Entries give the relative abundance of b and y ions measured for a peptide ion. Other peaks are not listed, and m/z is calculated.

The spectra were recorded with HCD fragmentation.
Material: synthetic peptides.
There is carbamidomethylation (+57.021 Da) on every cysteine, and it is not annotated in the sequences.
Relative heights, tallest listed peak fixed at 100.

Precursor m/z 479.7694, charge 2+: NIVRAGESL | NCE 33
- 132.102 (22.0) "y1"
- 219.134 (18.0) "y2"
- 228.134 (12.0) "b2"
- 476.235 (2.0) "y5"
- 483.304 (3.0) "b4"
- 611.362 (2.0) "b6"
- 632.336 (16.0) "y6"
- 731.405 (100.0) "y7"
- 740.405 (19.0) "b7"
- 827.437 (11.0) "b8"
- 844.489 (4.0) "y8"

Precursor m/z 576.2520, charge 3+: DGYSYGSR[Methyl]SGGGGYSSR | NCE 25
- 173.056 (2.0) "b2"
- 336.119 (8.0) "b3"
- 423.151 (4.0) "b4"
- 499.244 (1.0) "y10 2+"
- 542.760 (5.0) "y11 2+"
- 571.271 (49.0) "y12 2+"
- 652.803 (47.0) "y13 2+"
- 683.311 (1.0) "y7"
- 696.319 (100.0) "y14 2+"
- 740.332 (1.0) "y8"
- 777.850 (5.0) "y15 2+"
- 827.364 (1.0) "y9"

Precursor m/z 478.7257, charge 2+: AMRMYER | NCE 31
- 175.119 (100.0) "y1"
- 203.085 (16.0) "b2"
- 304.162 (8.0) "y2"
- 359.186 (19.0) "b3"
- 377.687 (11.0) "y5 2+"
- 391.670 (1.0) "b6 2+"
- 443.207 (7.0) "y6 2+"
- 467.225 (23.0) "y3"
- 490.226 (10.0) "b4"
- 598.265 (58.0) "y4"
- 653.290 (23.0) "b5"
- 782.332 (68.0) "b6"

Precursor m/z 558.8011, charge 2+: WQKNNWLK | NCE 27
- 147.113 (35.0) "y1"
- 260.197 (17.0) "y2"
- 315.145 (39.0) "b2"
- 401.732 (5.0) "y6 2+"
- 429.206 (6.0) "b6 2+"
- 443.240 (2.0) "b3"
- 446.276 (5.0) "y3"
- 465.761 (12.0) "y7 2+"
- 485.748 (3.0) "b7 2+"
- 557.283 (4.0) "b4"
- 560.319 (6.0) "y4"
- 671.326 (2.0) "b5"
- 674.362 (34.0) "y5"
- 802.457 (100.0) "y6"
- 857.405 (9.0) "b6"
- 930.516 (21.0) "y7"
- 970.489 (12.0) "b7"

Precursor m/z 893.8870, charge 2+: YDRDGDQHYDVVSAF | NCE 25
- 166.086 (5.0) "y1"
- 237.123 (2.0) "y2"
- 324.155 (5.0) "y3"
- 423.224 (3.0) "y4"
- 494.199 (4.0) "b8 2+"
- 550.226 (4.0) "b4"
- 575.731 (10.0) "b9 2+"
- 633.245 (62.0) "b10 2+"
- 637.319 (3.0) "y6"
- 682.779 (100.0) "b11 2+"
- 722.274 (15.0) "b6"
- 732.313 (81.0) "b12 2+"
- 775.829 (44.0) "b13 2+"
- 800.383 (2.0) "y7"
- 811.348 (29.0) "b14 2+"
- 850.333 (6.0) "b7"
- 937.441 (3.0) "y8"
- 987.391 (8.0) "b8"
- 1065.500 (3.0) "y9"
- 1150.455 (9.0) "b9"
- 1265.482 (5.0) "b10"
- 1364.550 (7.0) "b11"
- 1463.619 (4.0) "b12"

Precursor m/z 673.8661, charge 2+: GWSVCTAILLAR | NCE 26
- 175.119 (4.0) "y1"
- 244.108 (44.0) "b2"
- 246.156 (11.0) "y2"
- 331.140 (21.0) "b3"
- 359.240 (13.0) "y3"
- 430.208 (4.0) "b4"
- 459.266 (13.0) "y8 2+"
- 472.324 (22.0) "y4"
- 508.800 (4.0) "y9 2+"
- 552.316 (3.0) "y10 2+"
- 585.408 (16.0) "y5"
- 590.239 (2.0) "b5"
- 645.355 (1.0) "y11 2+"
- 656.445 (21.0) "y6"
- 691.287 (1.0) "b6"
- 757.493 (38.0) "y7"
- 762.324 (1.0) "b7"
- 875.408 (3.0) "b8"
- 917.524 (100.0) "y8"
- 988.492 (1.0) "b9"
- 1016.592 (28.0) "y9"
- 1103.624 (51.0) "y10"

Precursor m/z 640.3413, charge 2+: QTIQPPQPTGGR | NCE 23
- 230.114 (9.0) "b2"
- 289.162 (2.0) "y3"
- 308.164 (6.0) "y6 2+"
- 343.198 (12.0) "b3"
- 405.217 (36.0) "y8 2+"
- 469.246 (3.0) "y9 2+"
- 471.256 (24.0) "b4"
- 487.262 (16.0) "y5"
- 525.788 (2.0) "y10 2+"
- 568.309 (1.0) "b5"
- 712.374 (8.0) "y7"
- 793.420 (4.0) "b7"
- 809.426 (100.0) "y8"
- 937.485 (16.0) "y9"
- 1050.569 (7.0) "y10"

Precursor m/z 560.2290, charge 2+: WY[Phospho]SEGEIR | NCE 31
- 175.119 (34.0) "y1"
- 288.203 (47.0) "y2"
- 417.246 (5.0) "y3"
- 430.116 (22.0) "b2"
- 474.267 (38.0) "y4"
- 517.148 (4.0) "b3"
- 603.310 (18.0) "y5"
- 646.191 (2.0) "b4"
- 690.342 (100.0) "y6"
- 933.371 (72.0) "y7"

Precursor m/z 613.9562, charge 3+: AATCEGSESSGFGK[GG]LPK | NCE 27
- 143.081 (36.0) "b2"
- 147.113 (15.0) "y1"
- 244.129 (11.0) "b3"
- 244.166 (72.0) "y2"
- 328.708 (6.0) "y5 2+"
- 357.250 (23.0) "y3"
- 402.242 (20.0) "y6 2+"
- 430.753 (23.0) "y7 2+"
- 474.269 (16.0) "y8 2+"
- 517.785 (14.0) "y9 2+"
- 582.306 (9.0) "y10 2+"
- 599.388 (15.0) "y4"
- 625.822 (6.0) "y11 2+"
- 654.333 (25.0) "y12 2+"
- 656.409 (100.0) "y5"
- 718.854 (31.0) "y13 2+"
- 798.870 (46.0) "y14 2+"
- 803.477 (36.0) "y6"
- 806.299 (8.0) "b8"
- 849.394 (51.0) "y15 2+"
- 860.499 (60.0) "y7"
- 884.912 (5.0) "y16 2+"
- 947.531 (36.0) "y8"
- 1034.563 (27.0) "y9"
- 1037.384 (5.0) "b11"
- 1163.605 (9.0) "y10"
- 1250.638 (5.0) "y11"
- 1307.659 (10.0) "y12"
- 1436.702 (5.0) "y13"

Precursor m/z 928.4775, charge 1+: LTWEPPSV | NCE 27
- 302.171 (6.0) "y3"
- 399.224 (100.0) "y4"
- 401.218 (1.0) "b3"
- 528.266 (2.0) "y5"
- 530.261 (2.0) "b4"
- 627.314 (2.0) "b5"
- 811.398 (2.0) "b7"

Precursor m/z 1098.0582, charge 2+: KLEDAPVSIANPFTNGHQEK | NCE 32
- 371.229 (16.0) "b3"
- 404.214 (11.0) "y3"
- 486.256 (43.0) "b4"
- 557.293 (52.0) "b5"
- 598.294 (20.0) "y5"
- 654.346 (10.0) "b6"
- 712.337 (29.0) "y6"
- 753.414 (26.0) "b7"
- 813.385 (20.0) "y7"
- 840.446 (16.0) "b8"
- 953.530 (21.0) "b9"
- 1024.567 (13.0) "b10"
- 1025.005 (12.0) "b19 2+"
- 1057.506 (100.0) "y9"
- 1138.610 (18.0) "b11"
- 1171.549 (30.0) "y10"
- 1242.586 (53.0) "y11"
- 1355.670 (10.0) "y12"
- 1442.702 (27.0) "y13"
- 1638.823 (73.0) "y15"
- 1709.861 (12.0) "y16"

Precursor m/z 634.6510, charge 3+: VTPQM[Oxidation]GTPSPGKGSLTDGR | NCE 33
- 175.119 (7.7) "y1"
- 201.123 (33.3) "b2"
- 232.140 (100.0) "y2"
- 347.167 (2.6) "y3"
- 417.227 (10.3) "y8 2+"
- 445.738 (2.6) "y9 2+"
- 448.215 (15.4) "y4"
- 494.265 (84.7) "y10 2+"
- 537.781 (5.1) "y11 2+"
- 561.299 (7.7) "y5"
- 586.307 (59.0) "y12 2+"
- 636.831 (7.7) "y13 2+"
- 648.331 (15.4) "y6"
- 665.341 (38.5) "y14 2+"
- 705.353 (92.4) "y7"
- 738.859 (69.3) "y15 2+"
- 802.888 (18.0) "y16 2+"
- 833.448 (10.3) "y8"
- 851.415 (71.8) "y17 2+"
- 890.469 (18.0) "y9"
- 987.522 (30.8) "y10"
- 1171.607 (38.5) "y12"
- 1329.676 (2.6) "y14"

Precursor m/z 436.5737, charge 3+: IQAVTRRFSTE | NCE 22
- 148.060 (1.0) "y1"
- 242.150 (12.0) "b2"
- 498.267 (5.0) "y8 2+"
- 533.786 (100.0) "y9 2+"
- 580.830 (2.0) "b10 2+"
- 597.815 (75.0) "y10 2+"